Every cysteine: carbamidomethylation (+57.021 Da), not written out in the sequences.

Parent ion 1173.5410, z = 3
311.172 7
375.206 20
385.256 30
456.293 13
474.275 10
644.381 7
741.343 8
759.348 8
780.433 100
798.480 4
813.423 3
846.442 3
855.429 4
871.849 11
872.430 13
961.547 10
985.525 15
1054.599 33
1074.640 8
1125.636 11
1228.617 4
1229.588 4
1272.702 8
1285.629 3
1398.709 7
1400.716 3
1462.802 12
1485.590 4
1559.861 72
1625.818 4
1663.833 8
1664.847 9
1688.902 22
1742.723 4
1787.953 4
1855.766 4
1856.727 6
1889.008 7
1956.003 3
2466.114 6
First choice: DHAGVGDYYGTYDAQEIFDEFAPEALGIVPMK (90%)
Protein match: Sulfate adenylyltransferase (sat, P74241)
Measured neutral mass: 3517.601 Da
Explained peaks: 375.206 y3; 474.275 y4; 644.381 y6; 1054.599 y10; 1125.636 y11; 1272.702 y12; 1663.833 y15; 1485.590 b14; 871.849 b16^2; 1855.766 b17; 1664.847 y15 isotope
Probably co-isolated: LSQEATELINEGINLTVEPPQYLYTQLAPLR (3+, m/z 1171.95): 385.256 y3; 456.293 y4; 759.348 b7; 798.480 y7; 872.430 b8; 961.547 y8; 985.525 b9; 1285.629 b12; 1398.709 b13; 1462.802 y12; 1559.861 y13; 1688.902 y14; 1889.008 y16

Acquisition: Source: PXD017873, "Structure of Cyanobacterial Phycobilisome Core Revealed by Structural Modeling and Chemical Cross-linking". This one is from Synechocystis sp. PCC 6803 substr. GT-S. The peptides come from proteins digested with trypsin. Acquired on Q Exactive HF.